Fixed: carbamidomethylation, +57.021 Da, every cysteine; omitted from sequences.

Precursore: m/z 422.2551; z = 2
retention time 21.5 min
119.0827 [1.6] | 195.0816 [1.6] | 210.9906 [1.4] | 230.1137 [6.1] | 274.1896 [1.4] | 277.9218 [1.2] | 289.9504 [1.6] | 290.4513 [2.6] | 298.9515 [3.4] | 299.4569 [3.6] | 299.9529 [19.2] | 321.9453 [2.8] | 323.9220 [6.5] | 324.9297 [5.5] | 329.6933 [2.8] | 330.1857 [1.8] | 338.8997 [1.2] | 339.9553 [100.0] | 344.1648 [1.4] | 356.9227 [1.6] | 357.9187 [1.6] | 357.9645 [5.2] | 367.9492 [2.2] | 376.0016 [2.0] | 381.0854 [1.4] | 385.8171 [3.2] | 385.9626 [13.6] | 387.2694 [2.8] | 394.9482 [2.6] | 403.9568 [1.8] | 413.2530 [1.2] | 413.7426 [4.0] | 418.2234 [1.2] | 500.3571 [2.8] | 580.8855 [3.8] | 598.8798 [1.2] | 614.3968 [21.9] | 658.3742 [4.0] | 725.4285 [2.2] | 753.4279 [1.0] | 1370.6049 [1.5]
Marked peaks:
y2 +VR: 274.1896
y3 +I: 387.2694
y4 +L: 500.3571
y5 +N: 614.3968
b2 +TQ: 230.1137
y6-NH3: 725.4285
precursor-H2O++: 413.2530
precursor-NH3++: 413.7426
Candidates: {"TQNLIVR": "95%"}
Chemical formula: C36H66N12O11 | Theoretical neutral mass: 842.4974 Da | Intensity explained: 17% | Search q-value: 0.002 | Observed mass: 842.496 Da | Stretches of unproven order: T1-Q2, V6-R7

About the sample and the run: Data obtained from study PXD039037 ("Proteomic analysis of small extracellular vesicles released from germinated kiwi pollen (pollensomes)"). Material from Actinidia chinensis was analysed. EVs pelleted by ultracentrifugation (100000 g) from germination medium, lysed in RIPA, S-trap trypsin digestion, RP-HPLC (C18 microflow) on TripleTOF 6600+, data-dependent acquisition (Top 30). The sample: material: extracellular vesicles from pollen; treatment: germinated pollen; medium: germination medium (10% sucrose, boric acid, calcium nitrate). The peptides result from digestion with trypsin. Run on TripleTOF 6600.